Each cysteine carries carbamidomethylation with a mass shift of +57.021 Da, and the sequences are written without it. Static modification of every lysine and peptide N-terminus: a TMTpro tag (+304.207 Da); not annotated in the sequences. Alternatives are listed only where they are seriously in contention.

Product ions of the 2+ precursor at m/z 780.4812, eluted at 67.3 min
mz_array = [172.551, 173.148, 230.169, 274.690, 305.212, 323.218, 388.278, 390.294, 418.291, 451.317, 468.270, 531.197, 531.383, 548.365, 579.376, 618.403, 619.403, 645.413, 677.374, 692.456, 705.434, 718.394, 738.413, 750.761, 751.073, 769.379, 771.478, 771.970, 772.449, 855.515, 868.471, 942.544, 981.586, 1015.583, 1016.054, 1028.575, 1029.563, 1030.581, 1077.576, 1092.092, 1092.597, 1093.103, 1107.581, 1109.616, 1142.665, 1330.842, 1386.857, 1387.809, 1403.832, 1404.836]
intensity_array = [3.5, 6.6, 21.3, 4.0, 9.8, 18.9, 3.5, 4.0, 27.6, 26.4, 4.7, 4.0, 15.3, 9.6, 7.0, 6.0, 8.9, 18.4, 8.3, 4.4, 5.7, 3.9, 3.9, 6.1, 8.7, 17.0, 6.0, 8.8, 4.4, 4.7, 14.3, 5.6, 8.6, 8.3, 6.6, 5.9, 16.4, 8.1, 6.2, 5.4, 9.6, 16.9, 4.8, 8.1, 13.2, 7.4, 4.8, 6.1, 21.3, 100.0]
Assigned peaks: 305.212 whole tag; 390.294 a1; 418.291 b1; 451.317 y1; 531.383 b2; 579.376 y2; 618.403 b3; 692.456 y3; 705.434 b4; 771.478 p-H2O++; 771.970 p-NH3++; 855.515 y4; 942.544 y5; 981.586 b6; 1029.563 y6; 1092.597 b7-NH3; 1142.665 y7
Possible identities: {"LLSSYLQK": "99%"}
PTMs: only the fixed ones
Precursor mass error: -6.5 ppm
Matched intensity: 32%
Bonds covered: 7 of 7
Stretches of unproven order: none

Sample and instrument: The study covers Homo sapiens and Bos taurus. Experimental condition: strain: Expi293; material: cell line tryptic peptides; treatment: Tris quench. Protease used: trypsin. Instrument used: Orbitrap Ascend. Fragmentation used: HCD.